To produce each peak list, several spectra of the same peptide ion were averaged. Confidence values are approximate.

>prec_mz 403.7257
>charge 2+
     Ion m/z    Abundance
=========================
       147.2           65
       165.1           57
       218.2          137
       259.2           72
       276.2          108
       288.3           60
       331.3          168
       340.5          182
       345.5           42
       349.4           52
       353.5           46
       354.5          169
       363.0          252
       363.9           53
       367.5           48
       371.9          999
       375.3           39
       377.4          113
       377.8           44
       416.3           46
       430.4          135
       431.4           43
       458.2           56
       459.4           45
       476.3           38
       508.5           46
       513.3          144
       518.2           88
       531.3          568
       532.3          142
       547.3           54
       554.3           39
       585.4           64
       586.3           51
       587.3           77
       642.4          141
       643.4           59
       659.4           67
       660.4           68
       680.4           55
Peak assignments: 147.2 is y1 +K, 218.2 is y2 +A, 331.3 is y3 +L, 430.4 is y4 +V, 531.3 is y5 +T, 659.4 is y6 +Q, 276.2 is b2 +M[Oxidation]Q, 377.4 is b3 +T, 476.3 is b4 +V, 660.4 is b6 +LA, 513.3 is y5-H2O, 259.2 is b2-NH3, 458.2 is b4-H2O, 642.4 is b6-H2O or y6-NH3, 431.4 is y4 isotope, 532.3 is y5 isotope
ID: M[Oxidation]QTVLAK (0.99)
Elemental formula: C34H63N9O11S; Monoisotopic mass: 805.4368 Da; From protein: Tryptophan biosynthesis protein TrpCF (trpC, P00909); Position in protein: 2-8; Species: Escherichia coli; Order not shown by the fragments: none

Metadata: Biological source: Escherichia coli. The data were collected using CID fragmentation. Fragment masses are of low resolution, good to about 0.5 m/z.